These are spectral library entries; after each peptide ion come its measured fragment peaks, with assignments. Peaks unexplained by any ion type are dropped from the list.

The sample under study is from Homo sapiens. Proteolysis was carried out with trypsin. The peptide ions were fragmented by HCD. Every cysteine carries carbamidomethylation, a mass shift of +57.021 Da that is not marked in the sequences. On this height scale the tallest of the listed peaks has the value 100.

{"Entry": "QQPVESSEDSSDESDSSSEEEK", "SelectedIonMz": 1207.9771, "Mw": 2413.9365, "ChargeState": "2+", "peak_list": [[169.133, 100, "int(PV-CO)"], [1198.969, 65, "parent-H2O 2+"], [326.171, 64, "int(PVE)"], [257.124, 61, "b2"], [1079.914, 53, "y20 2+"], [997.394, 51, "y9"], [795.337, 51, "y7"], [1415.528, 51, "y13"], [239.114, 50, "b2-H2O"], [240.098, 49, "b2-NH3"], [1833.665, 44, "y17"], [2158.833, 43, "y20"], [1126.437, 34, "y10"], [1530.553, 31, "y14"], [197.128, 27, "int(PV)"], [1241.465, 26, "y11"], [337.151, 24, "b3-NH3"], [1962.706, 24, "y18"], [436.219, 24, "b4-NH3"], [910.362, 23, "y8"], [1746.628, 23, "y16"], [387.187, 22, "y3-H2O"], [621.273, 22, "y5"], [1328.491, 22, "y12"], [708.304, 21, "y6"], [413.202, 21, "int(PVES)"], [1944.692, 20, "y18-H2O"], [1070.905, 12, "y20-H2O 2+"], [1659.598, 11, "y15"], [565.261, 11, "b5-NH3"], [258.145, 10, "y2-H2O"], [435.234, 9, "b4-H2O"], [276.155, 9, "y2"], [1134.942, 9, "y21-H2O 2+"], [2140.817, 8, "y20-H2O"], [982.412, 8, "b9-H2O"], [147.113, 7, "y1"], [564.278, 7, "b5-H2O"], [516.230, 7, "y4-H2O"], [405.199, 6, "y3"], [101.071, 6, "a1"], [500.236, 6, "int(PVESS)"], [217.082, 6, "int(ES)"], [656.244, 5, "y12-NH3 2+"], [129.102, 5, "y1-H2O"]]}
Certainty: 99%

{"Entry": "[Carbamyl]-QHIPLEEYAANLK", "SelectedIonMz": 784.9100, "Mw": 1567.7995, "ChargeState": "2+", "peak_list": [[309.130, 100, "b2"], [129.102, 58, "y1-H2O"], [110.072, 46, "H immonium"], [1147.598, 38, "y10"], [136.076, 23, "Y immonium"], [292.104, 18, "b2-NH3"], [422.213, 14, "b3"], [147.113, 12, "y1"], [394.221, 10, "a3"], [469.230, 10, "y8 2+"], [340.187, 10, "y6 2+"], [516.313, 9, "y5"], [130.086, 9, "y1-NH3"], [445.278, 7, "y4"], [260.196, 7, "y2"], [281.135, 4, "a2"], [374.241, 3, "y3"], [679.380, 3, "y6"], [632.296, 2, "int(PLEEY)"]]}
Certainty: 99%

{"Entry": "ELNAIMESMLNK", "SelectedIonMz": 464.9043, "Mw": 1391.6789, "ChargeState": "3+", "peak_list": [[339.169, 100, "b3-H2O"], [592.317, 79, "y5"], [428.218, 72, "b4"], [261.158, 61, "y2"], [721.362, 57, "y6"], [410.207, 52, "b4-H2O"], [374.242, 49, "y3"], [852.397, 37, "y7"], [505.284, 31, "y4"], [357.177, 31, "b3"], [703.348, 27, "y6-H2O"], [129.103, 24, "y1-H2O"], [299.174, 21, "int(LNA)"], [348.125, 18, "int(MES)"], [330.114, 18, "int(MES-H2O)"], [541.303, 16, "b5"], [225.125, 15, "b2-H2O"], [215.141, 15, "a2"], [523.292, 14, "b5-H2O"], [147.114, 8, "y1"], [219.081, 8, "int(SM)"], [244.130, 8, "y2-NH3"], [834.392, 8, "y7-H2O"], [243.136, 8, "b2"], [261.093, 8, "int(ME)"], [186.089, 7, "int(NA)"], [228.136, 7, "int(LN)"], [191.087, 7, "int(SM-CO)"], [233.098, 6, "int(ME-CO)"], [157.135, 6, "int(AI-CO)"], [513.308, 6, "a5"], [417.703, 5, "y7-H2O 2+"], [185.130, 4, "int(AI)"], [158.093, 4, "int(NA-CO)"], [130.087, 4, "y1-NH3"]]}
Certainty: 99%